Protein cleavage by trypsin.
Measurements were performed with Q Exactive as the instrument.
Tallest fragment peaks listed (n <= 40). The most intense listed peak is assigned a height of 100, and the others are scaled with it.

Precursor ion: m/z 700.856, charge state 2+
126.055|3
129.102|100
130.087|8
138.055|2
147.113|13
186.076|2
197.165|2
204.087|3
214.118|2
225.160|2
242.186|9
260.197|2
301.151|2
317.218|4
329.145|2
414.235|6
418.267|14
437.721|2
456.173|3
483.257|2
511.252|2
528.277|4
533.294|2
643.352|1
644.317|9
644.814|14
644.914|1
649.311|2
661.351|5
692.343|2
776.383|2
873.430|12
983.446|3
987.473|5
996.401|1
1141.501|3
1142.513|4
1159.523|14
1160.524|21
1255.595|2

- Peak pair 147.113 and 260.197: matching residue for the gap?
  A residue mass of 113.084, that of leucine or isoleucine (L/I), matches the observed gap of 113.084.

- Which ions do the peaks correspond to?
  147.113 -> y1 +K, 260.197 -> y2 +I, 317.218 -> y3 +G, 418.267 -> y4 +T, 533.294 -> y5 +D, 661.351 -> y6 +Q, 776.383 -> y7 +D, 873.430 -> y8 +P, 987.473 -> y9 +N, 1159.523 -> y11 +GD, 644.317 -> y12²⁺ +K, 242.186 -> b2 +LK, 414.235 -> b4 +GD, 528.277 -> b5 +N, 983.446 -> b9, 129.102 -> y1-H2O, 130.087 -> y1-NH3, 225.160 -> b2-NH3, 511.252 -> b5-NH3, 692.343 -> precursor-NH3²⁺, 301.151 -> internal KGD, 456.173 -> internal PDQD

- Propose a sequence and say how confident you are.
  LKGDNPDQDTGIK (secure, 99%)

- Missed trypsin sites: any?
  1 altogether: after K2.

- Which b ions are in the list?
  b2, b4, b5 and b9.

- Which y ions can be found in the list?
  y1, y2, y3, y4, y5, y6, y7, y8, y9, y11 and y12.